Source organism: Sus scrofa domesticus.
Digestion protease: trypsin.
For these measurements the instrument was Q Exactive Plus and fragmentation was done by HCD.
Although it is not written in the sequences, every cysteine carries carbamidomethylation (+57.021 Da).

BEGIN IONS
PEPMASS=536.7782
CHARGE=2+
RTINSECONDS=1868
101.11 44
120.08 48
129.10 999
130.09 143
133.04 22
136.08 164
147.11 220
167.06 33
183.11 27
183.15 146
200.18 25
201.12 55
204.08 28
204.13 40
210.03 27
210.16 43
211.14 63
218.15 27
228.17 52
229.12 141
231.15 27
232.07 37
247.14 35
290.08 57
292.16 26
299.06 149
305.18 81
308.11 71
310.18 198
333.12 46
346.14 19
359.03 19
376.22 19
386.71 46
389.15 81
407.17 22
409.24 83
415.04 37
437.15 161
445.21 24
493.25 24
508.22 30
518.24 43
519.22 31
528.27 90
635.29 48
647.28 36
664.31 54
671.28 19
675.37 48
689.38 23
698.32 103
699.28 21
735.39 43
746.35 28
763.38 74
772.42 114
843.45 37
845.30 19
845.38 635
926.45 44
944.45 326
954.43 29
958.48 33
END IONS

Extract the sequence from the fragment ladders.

The 2+ precursor ion, m/z 536.7782, has neutral mass 1071.542 Da.

y series, C-terminal residue first, counted from water plus a proton (19.018):
y1 147.11: +128.09 = K
y2 310.18: +163.07 = Y
y3 409.24: +99.06 = V
y5 698.32: +289.08 = tentatively C(+57.02) + E, order unknown
y6 845.38: +147.06 = F
y7 944.45: +99.07 = V
Delta (MH+ - last y): 128.10 = K

Reading from the N-terminal end, the b series starts at a proton (1.007):
b2 228.17: +227.16 = tentatively K + V, order unknown
b? 664.31: +436.14 = a stretch of undetermined residues
b? 763.38: +99.07 = V
b? 926.45: +163.07 = Y
Beyond the last b ion, up to the whole peptide (MH+, less water): 128.09 = K

Combined: KVF{289.08}VYK. These steps give only the mass of each gap.

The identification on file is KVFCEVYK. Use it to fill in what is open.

Gap 289.08 -> C[+57.0215]E (289.073)
Calculated mass 1071.542 Da; observed 1071.542 Da.

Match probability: 0.99
Assignments:
129.10 → y1-H2O
845.38 → y6
944.45 → y7
147.11 → y1
310.18 → y2
136.08 → Imm-Y
437.15 → FCE internal
130.09 → y1-NH3
229.12 → EV internal
698.32 → y5
528.27 → parent-NH3²⁺
409.24 → y3
389.15 → CEV internal
763.38 → b6
308.11 → FC internal
211.14 → b2-NH3
290.08 → CE internal
201.12 → EV-CO internal
664.31 → b5
228.17 → b2
120.08 → Imm-F
926.45 → b7
101.11 → a1
518.24 → b4-NH3
735.39 → a6
210.16 → b2-H2O
647.28 → b5-NH3
247.14 → VF internal
746.35 → b6-NH3
292.16 → y2-H2O
200.18 → a2
407.17 → VFC internal
133.04 → Imm-C(cam)